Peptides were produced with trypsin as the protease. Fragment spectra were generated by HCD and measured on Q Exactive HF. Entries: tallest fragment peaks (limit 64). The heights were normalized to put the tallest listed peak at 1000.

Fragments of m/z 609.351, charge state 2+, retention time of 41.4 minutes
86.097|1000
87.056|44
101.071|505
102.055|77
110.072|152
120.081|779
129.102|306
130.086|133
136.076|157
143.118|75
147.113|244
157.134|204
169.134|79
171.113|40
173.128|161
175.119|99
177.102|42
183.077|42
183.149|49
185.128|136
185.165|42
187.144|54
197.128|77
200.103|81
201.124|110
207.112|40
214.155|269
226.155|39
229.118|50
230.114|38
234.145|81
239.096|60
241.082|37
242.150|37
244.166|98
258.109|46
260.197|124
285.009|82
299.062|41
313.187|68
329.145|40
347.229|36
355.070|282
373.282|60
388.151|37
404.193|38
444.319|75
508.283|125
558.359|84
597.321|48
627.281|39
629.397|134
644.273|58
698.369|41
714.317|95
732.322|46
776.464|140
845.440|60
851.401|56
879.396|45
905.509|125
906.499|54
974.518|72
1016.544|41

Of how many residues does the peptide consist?
The peptide is 11 residues long.

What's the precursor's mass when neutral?
1216.687 Da, the result of (m/z minus 1.00728) times 2.

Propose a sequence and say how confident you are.
LAQEFANALLK
Chance of being right: 99%

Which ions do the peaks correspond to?
86.097 is imm L/I | 87.056 is imm N | 101.071 is imm Q | 102.055 is imm E | 120.081 is imm F | 129.102 is y1-H2O+ | 130.086 is y1-NH3+ | 147.113 is y1+ | 157.134 is a2+ | 185.128 is b2+ | 200.103 is internal-AQ | 230.114 is internal-QE-CO | 258.109 is internal-QE | 260.197 is y2+ | 313.187 is b3+ | 329.145 is internal-AQE | 373.282 is y3+ | 404.193 is internal-FANA | 444.319 is y4+ | 508.283 is y9-H2O++ | 558.359 is y5+ | 629.397 is y6+ | 776.464 is y7+ | 905.509 is y8+ | 1016.544 is y9-NH3+

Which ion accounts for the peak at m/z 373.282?
What appears at m/z 373.282 is y3+, namely the last 3 residues (LLK), charge 1+.

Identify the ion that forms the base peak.
The peak at m/z 86.097 is assigned to imm L/I, which represents the immonium ion of leucine or isoleucine.

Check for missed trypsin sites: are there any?
Zero missed sites.